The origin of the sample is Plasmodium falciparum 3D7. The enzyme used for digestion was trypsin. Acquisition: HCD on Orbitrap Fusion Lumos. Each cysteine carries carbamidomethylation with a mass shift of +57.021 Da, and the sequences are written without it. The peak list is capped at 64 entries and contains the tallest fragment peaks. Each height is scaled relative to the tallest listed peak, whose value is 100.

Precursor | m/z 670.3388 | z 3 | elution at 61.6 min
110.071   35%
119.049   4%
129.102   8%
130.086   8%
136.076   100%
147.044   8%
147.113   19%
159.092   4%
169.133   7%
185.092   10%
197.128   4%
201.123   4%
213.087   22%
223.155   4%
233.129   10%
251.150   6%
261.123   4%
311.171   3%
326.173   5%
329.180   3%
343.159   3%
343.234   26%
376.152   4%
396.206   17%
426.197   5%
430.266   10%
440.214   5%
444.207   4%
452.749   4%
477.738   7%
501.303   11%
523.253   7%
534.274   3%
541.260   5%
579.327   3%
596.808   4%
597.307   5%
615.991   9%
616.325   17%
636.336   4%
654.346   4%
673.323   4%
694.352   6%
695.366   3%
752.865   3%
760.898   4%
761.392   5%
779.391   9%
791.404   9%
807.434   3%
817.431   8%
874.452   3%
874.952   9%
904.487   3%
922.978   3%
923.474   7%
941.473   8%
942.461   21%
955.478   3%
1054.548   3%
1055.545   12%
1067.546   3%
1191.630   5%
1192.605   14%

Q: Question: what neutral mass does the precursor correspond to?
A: Evaluating 3 × (m/z − 1.00728) gives 2007.995 Da.

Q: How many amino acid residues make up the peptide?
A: The peptide has 17 residues.

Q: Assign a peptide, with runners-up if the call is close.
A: YPDINTIHIYYN(deam)ASPVK 0.99

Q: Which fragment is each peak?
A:
mz,ion
110.071,immonium H
129.102,y1-H2O
130.086,y1-NH3
136.076,immonium Y
147.113,y1
169.133,int. PV-CO
185.092,int. SP
197.128,int. PV
213.087,int. PD
223.155,int. IH-CO
233.129,a2
251.150,int. IH
261.123,b2
311.171,int. INT-H2O
326.173,int. PDI
329.180,int. INT
343.159,int. DIN
343.234,y3
376.152,b3
430.266,y4
440.214,int. PDIN
444.207,int. DINT
477.738,b8 2+
501.303,y5
534.274,b9 2+
541.260,int. PDINT
596.808,y10 2+
597.307,y10 2+ M+1
616.325,y6
654.346,int. PDINTI
695.366,y12-NH3 2+
760.898,y13 2+
761.392,y7-H2O
779.391,y7
817.431,y14 2+
874.952,y15 2+
923.474,y16 2+
942.461,y8
1055.545,y9
1067.546,b9
1192.605,y10

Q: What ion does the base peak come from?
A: m/z 136.076 is labelled immonium Y, which refers to the immonium ion of tyrosine.